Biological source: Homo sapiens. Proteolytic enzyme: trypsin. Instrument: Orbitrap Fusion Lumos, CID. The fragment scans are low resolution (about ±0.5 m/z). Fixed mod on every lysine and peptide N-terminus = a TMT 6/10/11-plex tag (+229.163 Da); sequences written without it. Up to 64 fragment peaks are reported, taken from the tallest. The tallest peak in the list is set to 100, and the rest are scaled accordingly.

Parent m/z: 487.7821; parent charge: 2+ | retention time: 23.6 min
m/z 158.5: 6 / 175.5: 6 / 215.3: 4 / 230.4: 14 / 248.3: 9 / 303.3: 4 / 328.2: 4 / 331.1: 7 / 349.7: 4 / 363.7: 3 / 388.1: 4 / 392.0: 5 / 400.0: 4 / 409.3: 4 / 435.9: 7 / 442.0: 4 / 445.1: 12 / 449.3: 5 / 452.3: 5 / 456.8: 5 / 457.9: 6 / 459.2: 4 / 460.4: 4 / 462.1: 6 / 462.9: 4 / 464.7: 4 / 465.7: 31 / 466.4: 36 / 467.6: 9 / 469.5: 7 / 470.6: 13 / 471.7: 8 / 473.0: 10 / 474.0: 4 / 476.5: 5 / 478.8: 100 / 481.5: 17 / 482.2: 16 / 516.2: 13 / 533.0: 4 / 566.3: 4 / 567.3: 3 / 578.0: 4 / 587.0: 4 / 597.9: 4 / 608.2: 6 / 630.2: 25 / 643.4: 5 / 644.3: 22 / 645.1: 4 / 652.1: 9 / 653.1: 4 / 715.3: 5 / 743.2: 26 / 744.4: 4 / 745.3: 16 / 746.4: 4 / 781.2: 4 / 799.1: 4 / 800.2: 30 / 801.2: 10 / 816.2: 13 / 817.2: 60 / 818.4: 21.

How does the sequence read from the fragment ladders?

The precursor at m/z 487.7821 with charge 2+ has a neutral mass of 973.550 Da.

b ladder as read from the N-terminus, with a proton (1.007) as the base:
b1 331.1: +330.1 = T with the terminal +229.16
b2 388.1: +57.0 = G
b3 445.1: +57.0 = G
b4 516.2: +71.1 = A
b5 630.2: +114.0 = N
b6 743.2: +113.0 = L/I
b7 800.2: +57.0 = G
Subtracting water and the last b ion from MH+: 156.3 = R

We match the spectrum to TGGANLGR, calculated mass 973.551 Da. The steps do not tell L from I, so the letters chosen there are not shown by the ladders.

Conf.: confident, 99%
Peaks accounted for: 644.3: y7+ | 331.1: b1+ | 388.1: b2+ | 445.1: b3+ | 516.2: b4+ | 630.2: b5+ | 743.2: b6+ | 800.2: b7+ | 715.3: a6+ | 478.8: parent-H2O++ | 645.1: y7+ isotope | 744.4: b6+ isotope | 801.2: b7+ isotope